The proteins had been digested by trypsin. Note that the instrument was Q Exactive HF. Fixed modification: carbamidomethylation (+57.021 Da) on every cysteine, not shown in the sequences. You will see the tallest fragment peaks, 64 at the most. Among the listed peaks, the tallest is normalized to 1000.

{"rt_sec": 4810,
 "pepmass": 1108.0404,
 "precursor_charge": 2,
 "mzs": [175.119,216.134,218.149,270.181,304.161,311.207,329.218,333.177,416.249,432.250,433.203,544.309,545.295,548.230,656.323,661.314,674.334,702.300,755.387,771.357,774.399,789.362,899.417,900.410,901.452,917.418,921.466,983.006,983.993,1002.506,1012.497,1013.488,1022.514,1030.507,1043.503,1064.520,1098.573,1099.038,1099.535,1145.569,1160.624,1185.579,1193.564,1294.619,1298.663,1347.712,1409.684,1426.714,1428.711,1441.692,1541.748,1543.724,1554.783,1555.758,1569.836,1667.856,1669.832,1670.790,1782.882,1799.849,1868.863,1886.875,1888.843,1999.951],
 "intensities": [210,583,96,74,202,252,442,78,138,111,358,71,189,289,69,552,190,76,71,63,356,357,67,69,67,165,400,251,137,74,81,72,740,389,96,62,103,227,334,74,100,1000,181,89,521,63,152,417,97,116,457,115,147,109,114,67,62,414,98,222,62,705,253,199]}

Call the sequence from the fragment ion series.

Precursor neutral mass is 2214.066 Da (m/z 1108.0404, charge state 2+).

With water plus a proton (19.018) as the starting point, the y ladder from the C-terminus reads:
y1 175.119: +156.101 = R
y2 304.161: +129.042 = E
y3 433.203: +129.042 = E
y4 548.230: +115.027 = D
y5 661.314: +113.084 = L/I
y6 774.399: +113.085 = L/I
y7 921.466: +147.067 = F
y8 1022.514: +101.048 = T
y9 1185.579: +163.065 = Y
y10 1298.663: +113.084 = L/I
y11 1426.714: +128.051 = Q
y12 1541.748: +115.034 = D
y13 1670.790: +129.042 = E
y14 1799.849: +129.059 = E
y15 1886.875: +87.026 = S
y16 1999.951: +113.076 = L/I
What is left from the last y ion to MH+: 215.12 = perhaps K + S (order unknown)

For the b series, read from the N-terminus and start from a proton (1.007):
b2 216.134: +215.127 = perhaps K + S (order unknown)
b3 329.218: +113.084 = L/I
b4 416.249: +87.031 = S
b5 545.295: +129.046 = E
b6 674.334: +129.039 = E
b7 789.362: +115.028 = D
b8 917.418: +128.056 = Q
b9 1030.507: +113.089 = L/I
b10 1193.564: +163.057 = Y
b11 1294.619: +101.055 = T
b12 1441.692: +147.073 = F
b13 1554.783: +113.091 = L/I
b14 1667.856: +113.073 = L/I
b15 1782.882: +115.026 = D
Remaining mass between the last b ion and MH+ - H2O: 414.18 = an open gap

Partial sequence: <215.127>LSEEDQLYTFLLDEER. L stands for leucine or isoleucine, which have the same mass.

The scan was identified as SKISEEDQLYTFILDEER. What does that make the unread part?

Gap 215.127 -> SK (215.127)
Whole peptide: calculated 2214.069 Da, measured 2214.066.

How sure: 99%
Peak assignments: 175.119 y1+ +R | 304.161 y2+ +E | 433.203 y3+ +E | 548.230 y4+ +D | 661.314 y5+ +L | 774.399 y6+ +I | 921.466 y7+ +F | 1022.514 y8+ +T | 1185.579 y9+ +Y | 1298.663 y10+ +L | 1426.714 y11+ +Q | 1541.748 y12+ +D | 1670.790 y13+ +E | 1799.849 y14+ +E | 900.410 y14++ | 1886.875 y15+ +S | 1999.951 y16+ +I | 1064.520 y17++ +K | 216.134 b2+ +SK | 329.218 b3+ +I | 416.249 b4+ +S | 545.295 b5+ +E | 674.334 b6+ +E | 789.362 b7+ +D | 917.418 b8+ +Q | 1030.507 b9+ +L | 1193.564 b10+ +Y | 1294.619 b11+ +T | 1441.692 b12+ +F | 1554.783 b13+ +I | 1667.856 b14+ +L | 1782.882 b15+ +D | 1409.684 y11-NH3+ | 1868.863 y15-H2O+ | 311.207 b3-H2O+ | 656.323 b6-H2O+ | 771.357 b7-H2O+ | 899.417 b8-H2O+ | 1012.497 b9-H2O+ | 1013.488 b9-NH3+ | 1002.506 a9+ | 1099.038 precursor-H2O++ | 1099.535 precursor-NH3++